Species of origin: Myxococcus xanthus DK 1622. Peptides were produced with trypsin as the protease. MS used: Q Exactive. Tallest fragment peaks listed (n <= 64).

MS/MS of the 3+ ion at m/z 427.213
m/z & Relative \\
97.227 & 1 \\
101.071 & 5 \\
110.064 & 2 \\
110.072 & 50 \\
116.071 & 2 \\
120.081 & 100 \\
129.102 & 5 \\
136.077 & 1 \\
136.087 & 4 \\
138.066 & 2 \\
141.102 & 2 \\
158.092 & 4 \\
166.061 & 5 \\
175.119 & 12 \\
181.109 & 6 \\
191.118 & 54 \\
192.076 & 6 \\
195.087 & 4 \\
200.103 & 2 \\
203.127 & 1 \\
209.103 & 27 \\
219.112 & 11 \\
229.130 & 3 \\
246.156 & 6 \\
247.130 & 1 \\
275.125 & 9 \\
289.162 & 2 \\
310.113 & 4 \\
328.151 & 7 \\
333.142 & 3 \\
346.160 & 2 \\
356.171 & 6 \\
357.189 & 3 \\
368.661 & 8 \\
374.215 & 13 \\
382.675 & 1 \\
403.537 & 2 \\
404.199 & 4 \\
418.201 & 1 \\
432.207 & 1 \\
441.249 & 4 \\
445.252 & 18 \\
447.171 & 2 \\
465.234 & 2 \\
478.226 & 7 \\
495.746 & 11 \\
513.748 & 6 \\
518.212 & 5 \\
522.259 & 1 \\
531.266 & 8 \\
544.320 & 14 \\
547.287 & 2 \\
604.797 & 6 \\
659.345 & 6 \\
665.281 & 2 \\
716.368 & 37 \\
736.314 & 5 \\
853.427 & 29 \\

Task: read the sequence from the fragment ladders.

The precursor at m/z 427.213, charge 3+, has a neutral mass of 1278.617 Da.

y ladder, starting at 19.018 for water plus a proton, read from the C-terminus:
y1 175.119: +156.101 = R
y2 246.156: +71.037 = A
y3 374.215: +128.059 = Q
y4 445.252: +71.037 = A
y5 544.320: +99.068 = V
y6 659.345: +115.025 = D
y7 716.368: +57.023 = G
y8 853.427: +137.059 = H
From the final y ion to the full peptide (MH+): 426.20 = an open gap

Series: b; read from: N-terminus; start: a proton (1.007):
b2 219.112: +218.105 = possibly A + F
b? 736.314: +517.202 = an open gap

b 219.112 plus y 853.427 differs from the neutral mass plus two protons by 208.09 = possibly A + H

These steps get as far as [218.105 Da][208.09 Da]HGDVAQAR, leaving the gaps open.

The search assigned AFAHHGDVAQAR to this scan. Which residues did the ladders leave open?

218.105 = AF (calculated 218.106)
208.09 = AH (calculated 208.096)
Total: 1278.622 Da calculated, 1278.617 Da from the precursor.

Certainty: very high, 99%
Interpreted peaks: 101.071 Q immonium, 110.072 H immonium, 120.081 F immonium, 158.092 y1-NH3, 175.119 y1, 181.109 internal AH-CO, 191.118 a2, 195.087 internal HG, 200.103 internal AQ, 209.103 internal AH, 219.112 b2, 229.130 y2-NH3, 246.156 y2, 247.130 internal HH-CO, 275.125 internal HH, 310.113 internal HGD, 346.160 internal AHH, 356.171 internal FAH, 357.189 y3-NH3, 368.661 b7(2+), 374.215 y3, 403.537 y11(3+), 445.252 y4, 447.171 internal HHGD, 495.746 y9(2+), 522.259 y10-H2O(2+), 531.266 y10(2+), 544.320 y5, 604.797 y11(2+), 659.345 y6, 716.368 y7, 736.314 b7, 853.427 y8